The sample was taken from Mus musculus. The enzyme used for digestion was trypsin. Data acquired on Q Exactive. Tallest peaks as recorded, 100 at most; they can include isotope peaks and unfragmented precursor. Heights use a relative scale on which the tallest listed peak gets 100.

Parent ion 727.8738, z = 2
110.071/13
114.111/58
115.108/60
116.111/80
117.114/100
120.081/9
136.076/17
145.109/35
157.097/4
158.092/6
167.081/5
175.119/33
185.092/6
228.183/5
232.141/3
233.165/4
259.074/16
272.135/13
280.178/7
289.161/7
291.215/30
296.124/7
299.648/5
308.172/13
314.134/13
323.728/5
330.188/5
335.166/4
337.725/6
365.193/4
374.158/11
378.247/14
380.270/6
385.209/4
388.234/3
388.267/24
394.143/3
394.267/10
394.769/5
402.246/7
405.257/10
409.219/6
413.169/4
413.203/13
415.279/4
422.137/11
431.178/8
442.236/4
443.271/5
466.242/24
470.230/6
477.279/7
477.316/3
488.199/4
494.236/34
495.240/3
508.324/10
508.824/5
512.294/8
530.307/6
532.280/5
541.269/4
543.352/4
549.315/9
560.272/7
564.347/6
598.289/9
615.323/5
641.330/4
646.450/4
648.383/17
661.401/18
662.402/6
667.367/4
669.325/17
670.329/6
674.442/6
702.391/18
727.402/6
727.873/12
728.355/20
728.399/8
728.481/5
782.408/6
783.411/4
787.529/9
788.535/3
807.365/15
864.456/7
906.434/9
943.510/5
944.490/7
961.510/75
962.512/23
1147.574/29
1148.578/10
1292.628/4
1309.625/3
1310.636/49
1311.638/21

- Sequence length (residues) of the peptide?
  Its length is 11 residues.

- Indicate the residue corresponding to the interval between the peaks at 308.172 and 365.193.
  Observed 57.021, residue mass 57.021, matched to glycine (G).

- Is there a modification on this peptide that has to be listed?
  Yes, namely an iTRAQ 4-plex tag on the N-terminus.

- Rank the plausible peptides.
  [iTRAQ4plex]-YGEPSEVFINR
Confidence: very high, 99%
Not ruled out: nothing close

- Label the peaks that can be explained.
  y1 175.119
y2 289.161
y3 402.246
y4 549.315
y5 648.383
y7 864.456
y8 961.510
y10 1147.574
b1 308.172
b2 365.193
b3 494.236
b6 807.365
b7 906.434
y1-17 158.092
y2-17 272.135
y8-17 944.490
a1 280.178
a3 466.242
precursor(2+) 727.873
int(EPS-18) 296.124
int(EPS) 314.134
int(PSEV) 413.203
int(PSEVF) 560.272
imm(F) 120.081
imm(Y) 136.076
tag ion 145.109
reporter 114.111
reporter 115.108
reporter 116.111
reporter 117.114
b3 13C 495.240
y8 13C 962.512
y10 13C 1148.578